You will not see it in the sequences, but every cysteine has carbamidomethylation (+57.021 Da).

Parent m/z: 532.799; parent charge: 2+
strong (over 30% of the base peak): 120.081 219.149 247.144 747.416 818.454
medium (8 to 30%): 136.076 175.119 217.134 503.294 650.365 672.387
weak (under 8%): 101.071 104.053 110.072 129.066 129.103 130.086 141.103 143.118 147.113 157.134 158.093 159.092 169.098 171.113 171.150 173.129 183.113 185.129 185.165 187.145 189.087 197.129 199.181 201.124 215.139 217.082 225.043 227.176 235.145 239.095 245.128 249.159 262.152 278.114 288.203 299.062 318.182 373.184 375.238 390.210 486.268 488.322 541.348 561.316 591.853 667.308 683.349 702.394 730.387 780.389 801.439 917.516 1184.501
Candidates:
#1 FVAPFLQSR | very strong
PTMs: none | Monoisotopic mass: 1063.5815 Da | Matched intensity: 73% | Cleavages seen: 8 of 8 | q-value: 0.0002 | Species: Trypanosoma brucei | Precursor neutral mass: 1063.583 Da
Peaks accounted for: 101.071 is imm Q, 120.081 is imm F, 141.103 is int. AP-28, 143.118 is int. VA-28, 158.093 is y1-17, 169.098 is int. AP, 171.113 is int. VA, 175.119 is y1, 219.149 is a2, 245.128 is y2-17, 247.144 is b2, 262.152 is y2, 318.182 is b3, 373.184 is y3-17, 390.210 is y3, 486.268 is y4-17, 503.294 is y4, 650.365 is y5, 730.387 is y6-17, 747.416 is y6, 818.454 is y7, 917.516 is y8

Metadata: The sample is from Trypanosoma brucei. Sample conditions: material: cells; time: bloodstream form. Peptides were produced with trypsin as the protease. Run on Q Exactive. Multiply charged fragments may be listed at their singly charged m/z, since the data were charge-deconvoluted.